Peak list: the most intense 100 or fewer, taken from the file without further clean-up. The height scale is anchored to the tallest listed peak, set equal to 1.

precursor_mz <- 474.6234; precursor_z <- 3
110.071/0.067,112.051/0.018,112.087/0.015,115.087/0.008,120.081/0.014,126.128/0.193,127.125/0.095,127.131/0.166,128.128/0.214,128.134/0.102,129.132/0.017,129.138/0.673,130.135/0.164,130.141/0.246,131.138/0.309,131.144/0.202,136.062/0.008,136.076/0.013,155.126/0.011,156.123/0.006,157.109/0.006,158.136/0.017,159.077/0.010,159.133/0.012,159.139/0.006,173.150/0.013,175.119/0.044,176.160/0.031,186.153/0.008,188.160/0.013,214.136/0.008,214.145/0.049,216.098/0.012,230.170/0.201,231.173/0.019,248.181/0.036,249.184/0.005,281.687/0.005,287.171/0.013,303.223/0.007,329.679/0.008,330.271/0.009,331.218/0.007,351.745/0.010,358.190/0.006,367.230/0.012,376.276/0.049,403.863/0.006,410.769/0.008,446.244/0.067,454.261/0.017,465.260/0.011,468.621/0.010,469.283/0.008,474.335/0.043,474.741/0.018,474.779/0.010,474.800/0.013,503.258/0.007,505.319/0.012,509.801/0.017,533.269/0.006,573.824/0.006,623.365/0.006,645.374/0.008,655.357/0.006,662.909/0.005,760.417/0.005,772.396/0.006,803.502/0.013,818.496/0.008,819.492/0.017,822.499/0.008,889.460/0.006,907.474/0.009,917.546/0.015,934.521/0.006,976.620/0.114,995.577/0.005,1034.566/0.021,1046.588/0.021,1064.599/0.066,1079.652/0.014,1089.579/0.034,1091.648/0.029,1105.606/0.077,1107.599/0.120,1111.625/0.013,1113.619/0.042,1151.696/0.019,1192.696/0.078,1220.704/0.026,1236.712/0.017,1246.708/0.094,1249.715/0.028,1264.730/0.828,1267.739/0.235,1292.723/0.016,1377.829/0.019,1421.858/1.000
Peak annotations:
| m/z | ion |
|---|---|
| 376.276 | y1 +K(tmt) |
| 505.319 | y2 +E |
| 976.620 | y5 +K(tmt)GG |
| 1091.648 | y6 +D |
| 331.218 | b1 +(tmt)-T |
| 446.244 | b2 +D |
| 803.502 | b3 +K(tmt) |
| 917.546 | b5 +GG |
| 1046.588 | b6 +E |
| 303.223 | a1 |
| 468.621 | p-H2O³⁺ |
| 1421.858 | p |
| 230.170 | cleaved tag |
| 126.128 | tag reporter |
| 127.125 | tag reporter |
| 127.131 | tag reporter |
| 128.128 | tag reporter |
| 128.134 | tag reporter |
| 129.132 | tag reporter |
| 129.138 | tag reporter |
| 130.135 | tag reporter |
| 130.141 | tag reporter |
| 131.138 | tag reporter |
| 131.144 | tag reporter |
| 231.173 | cleaved tag M+1 |
Match: (tmt)-TDK(tmt)GGEK(tmt) (90%)
Theoretical neutral mass: 1420.8494 Da | Precursor mass error: -0.7 ppm | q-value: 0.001 | Protein: Protein PBDC1 (PBDC1, Q9BVG4) | Protein's organism: Homo sapiens | Order not shown by the fragments: none

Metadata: Sample source (organism): Homo sapiens. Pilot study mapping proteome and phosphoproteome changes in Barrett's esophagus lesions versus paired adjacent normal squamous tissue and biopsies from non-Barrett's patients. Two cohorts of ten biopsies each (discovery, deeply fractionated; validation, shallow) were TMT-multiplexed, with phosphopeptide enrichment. Sample conditions: material: esophageal biopsy; multiplexed: Barrett's esophagus, paired adjacent normal and non-Barrett's control biopsies. The peptides result from digestion with trypsin. Instrument: Q Exactive HF-X. Processing: isotope clusters collapsed and converted to charge 1; other peaks left as measured.